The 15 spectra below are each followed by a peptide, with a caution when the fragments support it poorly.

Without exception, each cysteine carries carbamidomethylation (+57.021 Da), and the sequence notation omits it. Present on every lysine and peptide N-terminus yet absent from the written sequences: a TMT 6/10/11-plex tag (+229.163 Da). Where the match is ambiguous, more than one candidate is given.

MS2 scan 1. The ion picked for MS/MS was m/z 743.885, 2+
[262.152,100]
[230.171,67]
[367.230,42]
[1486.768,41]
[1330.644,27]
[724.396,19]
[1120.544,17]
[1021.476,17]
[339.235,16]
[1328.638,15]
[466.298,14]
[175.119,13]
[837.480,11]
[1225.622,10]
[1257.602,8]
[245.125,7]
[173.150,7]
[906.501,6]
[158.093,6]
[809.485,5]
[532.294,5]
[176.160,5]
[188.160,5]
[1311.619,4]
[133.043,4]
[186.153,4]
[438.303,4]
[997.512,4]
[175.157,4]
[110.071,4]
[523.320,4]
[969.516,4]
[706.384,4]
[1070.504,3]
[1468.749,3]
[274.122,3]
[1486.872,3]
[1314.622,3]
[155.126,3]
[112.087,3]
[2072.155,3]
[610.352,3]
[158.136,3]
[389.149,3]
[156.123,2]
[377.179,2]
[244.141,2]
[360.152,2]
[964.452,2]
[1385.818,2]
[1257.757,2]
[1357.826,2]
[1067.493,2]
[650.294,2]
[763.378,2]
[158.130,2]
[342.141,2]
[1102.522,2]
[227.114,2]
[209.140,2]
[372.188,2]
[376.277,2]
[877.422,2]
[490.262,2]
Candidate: HVGSNLCLDSR, probability 0.99
Chemical formula: C58[13C]4H104N19[15N]O20S
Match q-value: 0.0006
Species: Homo sapiens
Neutral mass: 1485.755 Da
Residues the ladder does not order: none
Peak labels: immonium H 110.07, immonium R-NH3 112.09, immonium C(cam) 133.04, y1-NH3 158.09, y1 175.12, cleaved tag 230.17, y2-H2O 244.14, y2-NH3 245.13, y2 262.15, internal LC 274.12, a1 339.24, y3-NH3 360.15, b1 367.23, internal GSNL 372.19, y3 377.18, internal CLD 389.15, a2 438.30, b2 466.30, y4 490.26, b3 523.32, b4 610.35, y5 650.29, b5-H2O 706.38, b5 724.40, y6 763.38, a6 809.49, b6 837.48, y7 877.42, y8 964.45, a7 969.52, b7 997.51, y9 1021.48, y10 1120.54, b9 1225.62, prec 1486.77

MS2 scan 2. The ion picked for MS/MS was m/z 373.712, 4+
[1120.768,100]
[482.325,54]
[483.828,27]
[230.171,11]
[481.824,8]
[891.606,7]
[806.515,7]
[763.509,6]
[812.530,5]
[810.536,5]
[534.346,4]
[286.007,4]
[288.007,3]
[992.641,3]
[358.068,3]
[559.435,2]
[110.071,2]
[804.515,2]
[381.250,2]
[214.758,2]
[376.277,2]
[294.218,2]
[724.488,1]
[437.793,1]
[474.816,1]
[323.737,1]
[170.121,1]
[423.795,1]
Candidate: HKQYMGNR, probability 0.60
Neutral mass: 1490.819 Da
Peak labels: immonium H 110.07, cleaved tag 230.17, b2 724.49

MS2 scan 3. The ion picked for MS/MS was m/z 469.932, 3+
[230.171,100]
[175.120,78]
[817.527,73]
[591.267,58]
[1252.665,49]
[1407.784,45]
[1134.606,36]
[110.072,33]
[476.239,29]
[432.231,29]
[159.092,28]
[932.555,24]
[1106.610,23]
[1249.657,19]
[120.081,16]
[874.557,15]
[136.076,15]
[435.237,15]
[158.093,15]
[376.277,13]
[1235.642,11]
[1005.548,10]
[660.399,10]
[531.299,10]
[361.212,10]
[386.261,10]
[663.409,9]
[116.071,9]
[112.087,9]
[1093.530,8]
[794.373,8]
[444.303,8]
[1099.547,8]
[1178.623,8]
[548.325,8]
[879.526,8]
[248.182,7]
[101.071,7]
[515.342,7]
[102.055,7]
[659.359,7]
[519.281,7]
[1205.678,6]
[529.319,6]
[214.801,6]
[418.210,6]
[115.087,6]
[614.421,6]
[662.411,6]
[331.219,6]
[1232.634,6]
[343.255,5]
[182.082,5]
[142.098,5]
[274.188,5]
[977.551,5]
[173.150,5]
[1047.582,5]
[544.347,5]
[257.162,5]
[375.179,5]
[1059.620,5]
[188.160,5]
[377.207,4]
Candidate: MDDWKVR, probability 0.95
Chemical formula: C57[13C]8H104N14[15N]2O16S
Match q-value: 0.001
Species: Homo sapiens
Neutral mass: 1406.774 Da
Residues the ladder does not order: W4-K5
Peak labels: immonium R-NH3 112.09, y1-NH3 158.09, immonium W 159.09, y1 175.12, cleaved tag 230.17, y2-NH3 257.16, y2 274.19, b1 361.21, b2 476.24, b3 591.27, y3-NH3 614.42, y4 817.53, y5 932.56, y6 1047.58, a5 1106.61, b5 1134.61, prec 1407.78

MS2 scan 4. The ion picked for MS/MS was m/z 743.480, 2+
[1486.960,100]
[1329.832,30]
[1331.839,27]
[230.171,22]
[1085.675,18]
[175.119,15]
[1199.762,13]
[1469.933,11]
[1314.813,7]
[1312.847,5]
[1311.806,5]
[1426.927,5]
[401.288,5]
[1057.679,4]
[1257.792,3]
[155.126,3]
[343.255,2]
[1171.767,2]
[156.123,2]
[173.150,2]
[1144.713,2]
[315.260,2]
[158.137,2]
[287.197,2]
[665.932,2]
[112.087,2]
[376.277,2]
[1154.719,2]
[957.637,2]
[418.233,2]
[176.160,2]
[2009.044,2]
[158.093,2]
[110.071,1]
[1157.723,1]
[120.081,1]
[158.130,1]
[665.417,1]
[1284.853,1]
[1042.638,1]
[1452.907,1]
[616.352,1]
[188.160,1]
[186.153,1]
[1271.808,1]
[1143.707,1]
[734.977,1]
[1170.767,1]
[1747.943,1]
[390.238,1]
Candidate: LKQQELLR, probability 0.85
Chemical formula: C61[13C]8H122N16[15N]2O17
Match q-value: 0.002
Species: Homo sapiens
Neutral mass: 1484.945 Da
Residues the ladder does not order: K2-E5
Peak labels: immonium R-NH3 112.09, y1-NH3 158.09, y1 175.12, cleaved tag 230.17, a1 315.26, b1 343.26, y3 401.29, a5 1057.68, b5 1085.68, y7 1143.71

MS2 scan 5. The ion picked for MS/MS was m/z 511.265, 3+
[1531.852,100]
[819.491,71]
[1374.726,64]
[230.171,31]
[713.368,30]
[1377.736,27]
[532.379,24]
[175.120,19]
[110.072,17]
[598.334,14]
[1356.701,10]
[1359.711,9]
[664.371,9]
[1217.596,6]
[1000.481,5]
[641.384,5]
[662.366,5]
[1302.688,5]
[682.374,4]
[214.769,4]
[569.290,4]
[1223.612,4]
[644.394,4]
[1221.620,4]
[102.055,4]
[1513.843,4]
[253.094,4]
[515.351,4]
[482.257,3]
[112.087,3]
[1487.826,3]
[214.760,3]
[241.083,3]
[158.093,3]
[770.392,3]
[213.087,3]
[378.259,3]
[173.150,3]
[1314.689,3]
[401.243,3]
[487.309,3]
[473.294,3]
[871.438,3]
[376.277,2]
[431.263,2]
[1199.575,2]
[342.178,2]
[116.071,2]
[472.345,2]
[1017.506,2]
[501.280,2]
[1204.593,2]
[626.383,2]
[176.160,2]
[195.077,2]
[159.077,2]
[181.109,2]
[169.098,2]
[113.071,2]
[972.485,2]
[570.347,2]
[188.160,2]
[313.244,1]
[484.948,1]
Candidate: HDSLHDPAAPSR, probability 0.99
Chemical formula: C62[13C]4H103N20[15N]O21
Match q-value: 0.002
Species: Homo sapiens
Neutral mass: 1530.773 Da
Residues the ladder does not order: H1-D2, H5-D6, A8-S11
Peak labels: immonium H 110.07, immonium R-NH3 112.09, y1-NH3 158.09, y1 175.12, cleaved tag 230.17, y3-NH3 342.18, b2 482.26, y5 501.28, b3 569.29, y6 598.33, b4 682.37

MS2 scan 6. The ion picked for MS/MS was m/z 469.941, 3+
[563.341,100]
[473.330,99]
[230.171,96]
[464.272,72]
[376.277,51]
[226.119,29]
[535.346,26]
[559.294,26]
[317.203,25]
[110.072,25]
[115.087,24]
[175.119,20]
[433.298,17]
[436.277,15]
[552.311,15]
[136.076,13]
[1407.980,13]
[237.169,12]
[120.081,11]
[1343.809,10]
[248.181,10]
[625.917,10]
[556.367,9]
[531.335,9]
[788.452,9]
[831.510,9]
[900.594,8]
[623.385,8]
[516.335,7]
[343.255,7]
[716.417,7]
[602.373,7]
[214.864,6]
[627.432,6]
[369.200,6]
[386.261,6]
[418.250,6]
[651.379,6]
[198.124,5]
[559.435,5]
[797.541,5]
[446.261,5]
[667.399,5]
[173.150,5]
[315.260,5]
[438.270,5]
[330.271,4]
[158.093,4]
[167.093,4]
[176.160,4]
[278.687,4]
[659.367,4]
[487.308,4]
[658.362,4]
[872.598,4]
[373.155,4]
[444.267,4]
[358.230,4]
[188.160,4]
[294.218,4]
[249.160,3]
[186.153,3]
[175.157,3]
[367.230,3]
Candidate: SFVPQM(+15.99)PK, probability 0.99
Chemical formula: C59[13C]8H108N12[15N]2O16S
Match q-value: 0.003
Species: Homo sapiens
Neutral mass: 1406.801 Da
Residues the ladder does not order: P4-Q5
Peak labels: immonium F 120.08, internal PQ-CO 198.12, internal PQ 226.12, cleaved tag 230.17, y2^2+ 237.17, b1 317.20, internal PQM(+15.99) 373.16, y1 376.28, a2 436.28, b2-H2O 446.26, b2 464.27, y2 473.33, a3 535.35, y3-CH4SO 556.37, b3 563.34, b5 788.45

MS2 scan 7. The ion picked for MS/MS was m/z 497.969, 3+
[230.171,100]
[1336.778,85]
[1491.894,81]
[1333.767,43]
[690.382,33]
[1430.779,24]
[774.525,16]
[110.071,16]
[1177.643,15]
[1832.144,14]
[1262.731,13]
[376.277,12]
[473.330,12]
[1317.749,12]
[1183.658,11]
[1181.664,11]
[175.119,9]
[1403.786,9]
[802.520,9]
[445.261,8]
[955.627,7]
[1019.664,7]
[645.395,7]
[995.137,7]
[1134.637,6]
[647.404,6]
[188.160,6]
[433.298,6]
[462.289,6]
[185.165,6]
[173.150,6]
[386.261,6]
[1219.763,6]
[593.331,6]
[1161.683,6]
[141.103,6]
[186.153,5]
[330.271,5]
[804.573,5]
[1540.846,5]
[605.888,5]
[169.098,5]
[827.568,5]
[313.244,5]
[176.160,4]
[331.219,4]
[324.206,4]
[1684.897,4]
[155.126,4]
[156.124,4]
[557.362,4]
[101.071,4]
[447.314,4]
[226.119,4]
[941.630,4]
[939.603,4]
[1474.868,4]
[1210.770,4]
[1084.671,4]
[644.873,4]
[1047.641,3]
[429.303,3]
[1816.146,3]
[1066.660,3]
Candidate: TNKPCGK, probability 0.90
Chemical formula: C56[13C]12H117N14[15N]3O17S
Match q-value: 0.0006
Species: Homo sapiens
Neutral mass: 1490.885 Da
Residues the ladder does not order: none
Peak labels: cleaved tag 230.17, b1 331.22, y1 376.28, y2 433.30, b2 445.26, y3 593.33, y4 690.38, a3 774.53, b3 802.52, y5 1047.64, y6 1161.68, prec 1491.89

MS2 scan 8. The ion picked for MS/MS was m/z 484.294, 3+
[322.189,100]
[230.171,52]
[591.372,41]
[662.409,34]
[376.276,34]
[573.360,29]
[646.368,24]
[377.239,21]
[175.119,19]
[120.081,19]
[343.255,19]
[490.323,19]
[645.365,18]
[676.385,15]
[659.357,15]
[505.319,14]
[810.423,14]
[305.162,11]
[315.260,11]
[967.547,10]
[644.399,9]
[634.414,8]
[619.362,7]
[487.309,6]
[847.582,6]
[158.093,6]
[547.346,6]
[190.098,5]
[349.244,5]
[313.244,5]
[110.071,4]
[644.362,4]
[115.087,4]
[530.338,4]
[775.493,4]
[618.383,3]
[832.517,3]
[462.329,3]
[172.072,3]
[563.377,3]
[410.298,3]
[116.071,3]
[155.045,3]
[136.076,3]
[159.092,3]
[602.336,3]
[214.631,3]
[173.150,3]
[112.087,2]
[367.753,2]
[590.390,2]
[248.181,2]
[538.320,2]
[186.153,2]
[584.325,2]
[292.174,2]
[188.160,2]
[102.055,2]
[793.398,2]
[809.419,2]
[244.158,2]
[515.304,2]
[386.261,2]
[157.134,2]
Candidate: FLTALGNEK, probability 0.99
Chemical formula: C61[13C]8H113N13[15N]2O18
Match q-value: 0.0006
Species: Homo sapiens
Neutral mass: 1449.860 Da
Residues the ladder does not order: none
Peak labels: immonium E 102.06, immonium F 120.08, internal GN 172.07, cleaved tag 230.17, y2-H2O^2+ 244.16, a1 349.24, y1 376.28, b1 377.24, a2 462.33, y2-H2O 487.31, b2 490.32, y2 505.32, a3 563.38, b3-H2O 573.36, b3 591.37, y3-NH3 602.34, y3 619.36, a4 634.41, b4-H2O 644.40, y4-NH3 659.36, b4 662.41, y4 676.39, b5 775.49, b6 832.52

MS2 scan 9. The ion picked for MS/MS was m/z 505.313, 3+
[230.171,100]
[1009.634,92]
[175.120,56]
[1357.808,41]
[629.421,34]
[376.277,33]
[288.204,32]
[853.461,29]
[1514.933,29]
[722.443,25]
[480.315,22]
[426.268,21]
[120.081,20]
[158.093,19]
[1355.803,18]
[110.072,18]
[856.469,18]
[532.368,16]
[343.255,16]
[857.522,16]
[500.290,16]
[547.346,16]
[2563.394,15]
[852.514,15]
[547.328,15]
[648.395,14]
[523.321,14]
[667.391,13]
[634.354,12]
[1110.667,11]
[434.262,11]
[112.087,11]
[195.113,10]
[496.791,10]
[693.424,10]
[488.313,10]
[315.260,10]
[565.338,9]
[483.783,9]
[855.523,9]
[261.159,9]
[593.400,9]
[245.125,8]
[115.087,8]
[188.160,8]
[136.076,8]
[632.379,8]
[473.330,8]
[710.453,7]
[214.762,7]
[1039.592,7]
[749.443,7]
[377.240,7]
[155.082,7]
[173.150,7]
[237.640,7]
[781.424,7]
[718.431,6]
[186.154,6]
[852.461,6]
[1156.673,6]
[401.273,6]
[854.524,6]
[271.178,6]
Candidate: GRPPTFPGVK, probability 0.90
Chemical formula: C65[13C]8H118N16[15N]2O16
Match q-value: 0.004
Species: Homo sapiens
Neutral mass: 1512.917 Da
Residues the ladder does not order: G1-F6
Peak labels: immonium R-NH3 112.09, immonium F 120.08, cleaved tag 230.17, y1 376.28, b2-NH3 426.27, b6-H2O^2+ 434.26, b3-NH3 523.32, y3 532.37, y4 629.42, b8 1039.59

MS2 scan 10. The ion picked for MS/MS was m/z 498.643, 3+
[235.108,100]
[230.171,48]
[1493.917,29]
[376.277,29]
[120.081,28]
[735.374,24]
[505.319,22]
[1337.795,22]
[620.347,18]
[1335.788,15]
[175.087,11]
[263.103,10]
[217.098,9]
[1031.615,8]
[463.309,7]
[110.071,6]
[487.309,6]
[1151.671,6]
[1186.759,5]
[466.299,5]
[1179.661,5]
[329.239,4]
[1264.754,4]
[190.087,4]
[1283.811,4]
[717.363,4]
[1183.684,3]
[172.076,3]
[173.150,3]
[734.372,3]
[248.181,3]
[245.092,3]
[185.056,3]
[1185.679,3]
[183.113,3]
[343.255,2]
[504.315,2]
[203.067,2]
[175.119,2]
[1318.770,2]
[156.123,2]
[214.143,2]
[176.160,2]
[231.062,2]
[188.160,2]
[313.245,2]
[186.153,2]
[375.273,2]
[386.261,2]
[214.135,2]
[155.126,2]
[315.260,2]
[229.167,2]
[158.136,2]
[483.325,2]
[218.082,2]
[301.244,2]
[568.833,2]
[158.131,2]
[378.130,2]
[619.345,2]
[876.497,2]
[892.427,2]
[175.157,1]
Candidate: ISKEDSK, probability 0.85
Chemical formula: C57[13C]12H119N12[15N]3O20
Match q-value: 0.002
Species: Homo sapiens
Neutral mass: 1492.907 Da
Residues the ladder does not order: S2-D5
Peak labels: cleaved tag 230.17, a1 315.26, b1 343.26, y1 376.28, y2 463.31, b5 1031.62, y6 1151.67, prec 1493.92

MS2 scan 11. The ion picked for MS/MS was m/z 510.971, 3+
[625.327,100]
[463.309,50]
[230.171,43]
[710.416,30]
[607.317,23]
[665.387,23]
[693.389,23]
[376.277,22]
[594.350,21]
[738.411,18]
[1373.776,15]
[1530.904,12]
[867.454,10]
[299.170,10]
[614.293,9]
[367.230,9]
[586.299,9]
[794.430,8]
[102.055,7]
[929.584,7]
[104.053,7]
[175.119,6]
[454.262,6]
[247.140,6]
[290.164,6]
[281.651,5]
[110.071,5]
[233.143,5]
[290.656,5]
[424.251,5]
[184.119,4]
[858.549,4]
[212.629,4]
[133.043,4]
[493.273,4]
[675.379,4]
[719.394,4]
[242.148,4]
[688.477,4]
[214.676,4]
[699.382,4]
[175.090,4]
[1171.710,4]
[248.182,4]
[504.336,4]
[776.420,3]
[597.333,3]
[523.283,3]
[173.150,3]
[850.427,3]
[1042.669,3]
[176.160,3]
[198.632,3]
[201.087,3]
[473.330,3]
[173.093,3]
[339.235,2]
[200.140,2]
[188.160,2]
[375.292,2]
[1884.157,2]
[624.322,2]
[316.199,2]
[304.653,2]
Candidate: KEAAALEQGR, probability 0.90
Chemical formula: C60[13C]8H117N17[15N]2O20
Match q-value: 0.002
Species: Homo sapiens
Neutral mass: 1529.891 Da
Residues the ladder does not order: K1-A4, Q8-G9
Peak labels: immonium E 102.06, y1 175.12, cleaved tag 230.17, a2 688.48, b4 858.55, b5 929.58, b6 1042.67, b7 1171.71, prec 1530.90

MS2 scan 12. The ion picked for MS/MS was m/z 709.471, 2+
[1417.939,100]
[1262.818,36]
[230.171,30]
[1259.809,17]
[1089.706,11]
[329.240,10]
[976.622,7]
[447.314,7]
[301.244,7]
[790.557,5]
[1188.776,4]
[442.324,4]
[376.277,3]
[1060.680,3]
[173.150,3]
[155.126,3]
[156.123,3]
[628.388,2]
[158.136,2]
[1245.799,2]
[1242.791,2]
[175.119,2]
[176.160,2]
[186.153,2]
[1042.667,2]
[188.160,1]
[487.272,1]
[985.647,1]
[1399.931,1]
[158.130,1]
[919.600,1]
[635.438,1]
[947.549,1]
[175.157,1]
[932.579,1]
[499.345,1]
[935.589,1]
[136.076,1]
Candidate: VLGEKGK, probability 0.99
Chemical formula: C56[13C]12H119N12[15N]3O16
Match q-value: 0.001
Species: Homo sapiens
Neutral mass: 1416.927 Da
Residues the ladder does not order: none
Peak labels: cleaved tag 230.17, a1 301.24, b1 329.24, y1 376.28, b2 442.32, b3 499.35, b4 628.39, y3 790.56, y4 919.60, y5 976.62, b5 985.65, b6 1042.67, y6 1089.71, prec 1417.94

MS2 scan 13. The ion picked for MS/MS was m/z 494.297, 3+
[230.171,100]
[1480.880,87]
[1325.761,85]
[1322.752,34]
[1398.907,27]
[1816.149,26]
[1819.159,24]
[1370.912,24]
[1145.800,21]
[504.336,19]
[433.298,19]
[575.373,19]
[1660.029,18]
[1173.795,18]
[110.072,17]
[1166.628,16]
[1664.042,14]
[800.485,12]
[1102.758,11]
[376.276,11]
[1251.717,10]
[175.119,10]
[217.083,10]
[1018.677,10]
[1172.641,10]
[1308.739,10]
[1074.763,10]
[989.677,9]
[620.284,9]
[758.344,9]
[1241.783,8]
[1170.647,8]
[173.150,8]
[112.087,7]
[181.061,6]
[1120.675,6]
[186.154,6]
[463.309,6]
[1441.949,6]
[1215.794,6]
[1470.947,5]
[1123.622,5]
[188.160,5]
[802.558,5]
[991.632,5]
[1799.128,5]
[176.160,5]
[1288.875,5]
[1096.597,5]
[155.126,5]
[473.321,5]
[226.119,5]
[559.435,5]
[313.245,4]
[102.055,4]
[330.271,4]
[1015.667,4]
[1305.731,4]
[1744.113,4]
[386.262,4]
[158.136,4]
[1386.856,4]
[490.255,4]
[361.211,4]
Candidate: MENGKSK, probability 0.90
Chemical formula: C55[13C]12H116N13[15N]3O18S
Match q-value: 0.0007
Neutral mass: 1479.869 Da
Residues the ladder does not order: N3-K5
Peak labels: immonium E 102.06, cleaved tag 230.17, b1 361.21, y1 376.28, y2 463.31, b2 490.26, y3-H2O 802.56, y5 991.63, y6 1120.68, prec 1480.88

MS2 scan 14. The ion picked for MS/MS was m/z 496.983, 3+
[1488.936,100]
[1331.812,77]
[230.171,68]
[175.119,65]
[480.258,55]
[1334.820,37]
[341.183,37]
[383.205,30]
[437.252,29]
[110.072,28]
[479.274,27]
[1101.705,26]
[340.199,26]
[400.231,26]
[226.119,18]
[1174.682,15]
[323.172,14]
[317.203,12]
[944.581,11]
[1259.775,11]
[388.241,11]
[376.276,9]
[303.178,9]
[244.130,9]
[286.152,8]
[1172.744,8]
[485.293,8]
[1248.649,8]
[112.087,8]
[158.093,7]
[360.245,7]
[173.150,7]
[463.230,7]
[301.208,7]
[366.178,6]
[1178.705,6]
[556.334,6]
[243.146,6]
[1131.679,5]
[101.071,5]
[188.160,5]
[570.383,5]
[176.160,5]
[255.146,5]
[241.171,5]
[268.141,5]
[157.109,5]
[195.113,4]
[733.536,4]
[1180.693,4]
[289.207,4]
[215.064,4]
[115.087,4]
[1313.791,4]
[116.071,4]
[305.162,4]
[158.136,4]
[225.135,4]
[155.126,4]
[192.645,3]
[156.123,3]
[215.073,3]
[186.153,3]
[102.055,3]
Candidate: SAPAAEKK, probability 0.90
Chemical formula: C58[13C]12H120N13[15N]3O18
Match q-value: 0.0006
Species: Homo sapiens
Neutral mass: 1487.927 Da
Residues the ladder does not order: A5-E6
Peak labels: immonium E 102.06, cleaved tag 230.17, a1 289.21, b1 317.20, a2 360.25, y1 376.28, b2 388.24, b3 485.29, b4 556.33, y2 733.54, y6 1101.71, y7 1172.74, prec 1488.94

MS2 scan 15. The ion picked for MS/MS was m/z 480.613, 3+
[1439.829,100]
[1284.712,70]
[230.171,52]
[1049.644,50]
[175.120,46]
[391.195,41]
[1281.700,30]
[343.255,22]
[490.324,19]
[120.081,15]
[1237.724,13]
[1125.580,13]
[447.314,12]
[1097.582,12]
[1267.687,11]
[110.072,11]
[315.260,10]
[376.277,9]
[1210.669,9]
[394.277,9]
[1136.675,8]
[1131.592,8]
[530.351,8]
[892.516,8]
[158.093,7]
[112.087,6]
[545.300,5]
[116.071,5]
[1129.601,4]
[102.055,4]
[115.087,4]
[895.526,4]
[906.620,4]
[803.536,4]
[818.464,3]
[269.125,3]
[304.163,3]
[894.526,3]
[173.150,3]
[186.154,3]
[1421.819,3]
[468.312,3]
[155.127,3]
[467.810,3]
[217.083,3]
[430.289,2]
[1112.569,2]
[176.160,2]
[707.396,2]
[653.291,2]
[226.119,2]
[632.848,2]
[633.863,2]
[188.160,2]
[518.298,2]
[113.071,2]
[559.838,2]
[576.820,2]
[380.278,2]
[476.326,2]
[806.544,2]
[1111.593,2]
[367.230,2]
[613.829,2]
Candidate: LSKFDSER, probability 0.99
Chemical formula: C58[13C]8H108N14[15N]2O19
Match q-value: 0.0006
Species: Homo sapiens
Neutral mass: 1438.817 Da
Residues the ladder does not order: none
Peak labels: immonium E 102.06, immonium R-NH3 112.09, immonium F 120.08, y1-NH3 158.09, y1 175.12, cleaved tag 230.17, y2 304.16, a1 315.26, b1 343.26, y3 391.20, b3^2+ 394.28, b2 430.29, b4^2+ 467.81, b4^2+ 13C 468.31, b6-H2O^2+ 559.84, y5 653.29, internal SKFD 707.40, b5 1049.64, y7 1097.58, b6 1136.68, prec 1439.83

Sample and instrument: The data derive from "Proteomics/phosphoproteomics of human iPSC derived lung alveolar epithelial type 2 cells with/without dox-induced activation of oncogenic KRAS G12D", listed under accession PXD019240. Sample organism: Homo sapiens. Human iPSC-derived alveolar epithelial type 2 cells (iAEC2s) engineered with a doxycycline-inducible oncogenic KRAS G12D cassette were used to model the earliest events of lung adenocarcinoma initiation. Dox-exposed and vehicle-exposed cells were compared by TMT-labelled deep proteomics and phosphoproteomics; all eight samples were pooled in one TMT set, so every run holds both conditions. The protease here was trypsin. Data were collected on Q Exactive HF-X. Peaks come from MaxQuant's processed lists, in which most multiply charged fragments are given as 1+.